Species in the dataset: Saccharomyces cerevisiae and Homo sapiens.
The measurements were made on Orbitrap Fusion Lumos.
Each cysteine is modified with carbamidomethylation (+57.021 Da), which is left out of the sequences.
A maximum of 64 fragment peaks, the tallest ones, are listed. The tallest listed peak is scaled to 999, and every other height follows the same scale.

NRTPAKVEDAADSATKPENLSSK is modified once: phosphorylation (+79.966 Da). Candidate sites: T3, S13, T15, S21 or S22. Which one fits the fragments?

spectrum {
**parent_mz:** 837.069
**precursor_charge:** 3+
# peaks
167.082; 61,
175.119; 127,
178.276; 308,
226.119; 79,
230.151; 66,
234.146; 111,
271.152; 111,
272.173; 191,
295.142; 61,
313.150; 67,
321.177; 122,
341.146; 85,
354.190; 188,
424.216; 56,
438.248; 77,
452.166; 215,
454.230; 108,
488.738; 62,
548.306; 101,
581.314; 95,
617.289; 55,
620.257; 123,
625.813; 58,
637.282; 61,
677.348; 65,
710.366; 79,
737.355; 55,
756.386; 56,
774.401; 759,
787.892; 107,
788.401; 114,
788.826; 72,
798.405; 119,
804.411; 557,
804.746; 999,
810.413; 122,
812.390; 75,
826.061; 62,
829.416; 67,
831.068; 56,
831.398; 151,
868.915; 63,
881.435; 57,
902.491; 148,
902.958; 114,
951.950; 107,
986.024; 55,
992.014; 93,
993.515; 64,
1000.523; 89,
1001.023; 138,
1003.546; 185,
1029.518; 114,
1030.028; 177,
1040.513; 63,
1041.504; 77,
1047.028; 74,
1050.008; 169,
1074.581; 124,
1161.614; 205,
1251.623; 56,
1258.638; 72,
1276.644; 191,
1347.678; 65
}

Evidence: b3 at 452.166, y11 at 1161.614 and y12 at 1276.644. Fits T3. Does not fit S13. Ion evidence (b3 at 452.166, y11 at 1161.614 and y12 at 1276.644) fits T3, not T15. b3 at 452.166, y7 at 774.401 and y11 at 1161.614 can be explained by T3 but not by S21. The residue carrying it is T3: NRT[Phospho]PAKVEDAADSATKPENLSSK.

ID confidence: confident, 99%
Peak identities: 804.746 -> precursor-H3PO4^3 13C, 774.401 -> y7, 804.411 -> precursor-H3PO4^3, 452.166 -> b3, 1161.614 -> y11, 1276.644 -> y12, 354.190 -> b3-H3PO4, 1003.546 -> y9, 1030.028 -> y20^2 13C, 831.398 -> precursor-NH3^3, 902.491 -> y8, 1074.581 -> y10, 620.257 -> b5, 321.177 -> y3, 1029.518 -> y20^2, 271.152 -> b2, 234.146 -> y2, 454.230 -> int. PENL, 548.306 -> y5, 581.314 -> y11^2, 341.146 -> int. PEN, 1258.638 -> y12-H2O, 829.416 -> b7-H2O, 230.151 -> int. TK, 1347.678 -> y13, 677.348 -> y6, 993.515 -> b9-H3PO4, 488.738 -> b8^2, 625.813 -> b12-H3PO4^2, 881.435 -> y17^2, 424.216 -> b7^2, 756.386 -> y7-H2O, 831.068 -> precursor-H2O^3, 617.289 -> b11^2